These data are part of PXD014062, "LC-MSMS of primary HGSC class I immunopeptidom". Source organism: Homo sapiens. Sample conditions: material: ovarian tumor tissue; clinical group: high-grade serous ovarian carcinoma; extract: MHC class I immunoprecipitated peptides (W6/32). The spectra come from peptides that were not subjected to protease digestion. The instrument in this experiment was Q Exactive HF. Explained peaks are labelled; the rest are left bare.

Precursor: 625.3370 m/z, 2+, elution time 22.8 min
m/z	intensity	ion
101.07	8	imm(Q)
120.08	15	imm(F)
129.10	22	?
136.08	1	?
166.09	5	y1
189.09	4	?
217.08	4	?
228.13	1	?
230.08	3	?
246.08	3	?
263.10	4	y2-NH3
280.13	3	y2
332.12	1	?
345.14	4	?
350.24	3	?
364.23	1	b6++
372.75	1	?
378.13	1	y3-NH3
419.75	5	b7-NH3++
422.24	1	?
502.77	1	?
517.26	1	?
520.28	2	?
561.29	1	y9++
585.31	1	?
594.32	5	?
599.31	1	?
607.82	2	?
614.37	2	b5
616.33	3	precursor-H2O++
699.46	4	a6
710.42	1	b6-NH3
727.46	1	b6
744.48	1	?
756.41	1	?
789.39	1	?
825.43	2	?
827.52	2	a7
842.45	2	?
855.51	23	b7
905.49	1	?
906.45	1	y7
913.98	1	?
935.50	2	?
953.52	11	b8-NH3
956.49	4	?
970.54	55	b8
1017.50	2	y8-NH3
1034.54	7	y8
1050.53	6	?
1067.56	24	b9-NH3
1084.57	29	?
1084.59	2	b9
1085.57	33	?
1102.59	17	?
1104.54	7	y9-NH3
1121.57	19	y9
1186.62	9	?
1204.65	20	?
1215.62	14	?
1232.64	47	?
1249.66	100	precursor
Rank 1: KSKRNLQDNF 0.99
Modified residues: none
Share of listed intensity explained: 55%
Backbone bonds with an ion: 8 of 9
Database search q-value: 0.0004
From protein: Signal transducer and activator of transcription 1-alpha/beta (STAT1, P42224)
Protein positions: 85-94
Organism: Homo sapiens
Precursor neutral mass: 1248.659 Da
Order not fixed by the main ion series: R4-N5